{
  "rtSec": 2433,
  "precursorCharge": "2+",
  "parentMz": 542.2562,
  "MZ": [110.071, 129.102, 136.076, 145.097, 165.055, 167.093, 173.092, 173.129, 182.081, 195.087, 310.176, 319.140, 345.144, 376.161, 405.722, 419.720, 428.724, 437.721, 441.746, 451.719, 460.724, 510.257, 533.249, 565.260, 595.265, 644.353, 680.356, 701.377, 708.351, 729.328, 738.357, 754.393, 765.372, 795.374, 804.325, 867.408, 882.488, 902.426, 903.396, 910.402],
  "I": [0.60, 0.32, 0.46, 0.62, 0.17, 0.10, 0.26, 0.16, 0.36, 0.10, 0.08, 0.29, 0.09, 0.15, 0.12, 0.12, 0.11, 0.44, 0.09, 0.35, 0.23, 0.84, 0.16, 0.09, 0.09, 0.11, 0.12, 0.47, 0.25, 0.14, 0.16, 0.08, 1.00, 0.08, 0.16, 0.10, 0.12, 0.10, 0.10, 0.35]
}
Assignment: RSM(ox)GFIGHY [99%]
Modifications: oxidation on M3
Theoretical neutral mass: 1082.4967 Da
Error: +1.0 ppm
Intensity explained: 55%
Bonds covered: 4 of 8
Species: Homo sapiens
Observed mass: 1082.498 Da
What each peak is: 110.071 = immonium H; 136.076 = immonium Y; 182.081 = y1; 319.140 = y2; 376.161 = y3; 451.719 = b8++; 510.257 = precursor-CH4SO++; 533.249 = precursor-H2O++; 595.265 = b5; 644.353 = b6-CH4SO; 680.356 = a6; 701.377 = b7-CH4SO; 708.351 = b6; 765.372 = b7; 902.426 = b8

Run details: The specimen is from Homo sapiens. Sample conditions: extract: HLA-I bound peptides (immunoprecipitation). Undigested sample; no protease applied. Instrument used: Orbitrap Fusion Lumos. Fragmentation used: HCD.